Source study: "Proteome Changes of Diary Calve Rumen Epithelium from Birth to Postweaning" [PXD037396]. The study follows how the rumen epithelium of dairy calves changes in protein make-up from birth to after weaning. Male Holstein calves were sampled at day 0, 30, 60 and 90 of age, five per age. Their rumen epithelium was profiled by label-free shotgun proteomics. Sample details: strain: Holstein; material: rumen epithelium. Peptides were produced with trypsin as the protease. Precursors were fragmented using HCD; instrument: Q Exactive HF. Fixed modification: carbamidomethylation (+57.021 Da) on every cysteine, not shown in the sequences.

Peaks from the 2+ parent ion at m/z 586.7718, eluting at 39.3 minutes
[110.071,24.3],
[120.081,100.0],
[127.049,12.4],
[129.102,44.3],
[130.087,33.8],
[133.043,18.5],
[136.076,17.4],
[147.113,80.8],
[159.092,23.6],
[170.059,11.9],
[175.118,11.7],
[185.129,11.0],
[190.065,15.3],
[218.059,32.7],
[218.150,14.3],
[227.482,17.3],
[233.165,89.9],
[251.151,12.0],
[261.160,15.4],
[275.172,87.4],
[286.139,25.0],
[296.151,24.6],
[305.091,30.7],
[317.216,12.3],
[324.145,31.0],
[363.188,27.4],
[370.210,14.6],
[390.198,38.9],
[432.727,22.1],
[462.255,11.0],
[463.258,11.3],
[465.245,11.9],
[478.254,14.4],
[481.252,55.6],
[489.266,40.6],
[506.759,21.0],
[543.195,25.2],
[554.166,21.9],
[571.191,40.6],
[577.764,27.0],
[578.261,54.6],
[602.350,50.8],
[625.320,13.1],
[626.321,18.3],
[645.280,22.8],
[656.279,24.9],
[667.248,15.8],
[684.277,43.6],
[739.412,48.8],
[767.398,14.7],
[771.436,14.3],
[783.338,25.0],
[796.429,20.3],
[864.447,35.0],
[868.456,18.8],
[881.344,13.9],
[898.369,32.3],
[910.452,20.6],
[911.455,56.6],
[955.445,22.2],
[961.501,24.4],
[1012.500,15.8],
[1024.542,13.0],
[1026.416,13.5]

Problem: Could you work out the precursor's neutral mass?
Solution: The calculation (m/z − 1.00728) × 2 returns 1171.529 Da.

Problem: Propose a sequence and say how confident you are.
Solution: CGSEHLVDGAK
Probability correct: 0.99

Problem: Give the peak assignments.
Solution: {"275.172": "y3", "147.113": "y1", "578.261": "precursor-NH3++", "602.350": "y6", "739.412": "y7", "129.102": "y1-H2O", "684.277": "b6", "489.266": "y5", "571.191": "b5", "390.198": "y4", "130.087": "y1-NH3", "218.059": "b2", "898.369": "b8", "305.091": "b3", "577.764": "precursor-H2O++", "543.195": "a5", "783.338": "b7", "656.279": "a6", "110.071": "H immonium", "506.759": "y10++", "868.456": "y8", "133.043": "a1", "1012.500": "y10", "190.065": "a2", "370.210": "y7++", "218.150": "y2", "1026.416": "b10", "251.151": "int. HL", "465.245": "int. HLVD"}

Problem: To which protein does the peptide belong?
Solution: Carbonic anhydrase 1 (CA1, Q1LZA1), residues 104 to 114 (other genes whose proteins hold it: 2).

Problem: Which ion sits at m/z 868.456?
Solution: The ion observed at m/z 868.456 is y8. It represents the last 8 residues (EHLVDGAK), charge 1+.

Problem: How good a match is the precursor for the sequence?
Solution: A theoretical m/z of 586.7719 puts the error at -0.1 ppm.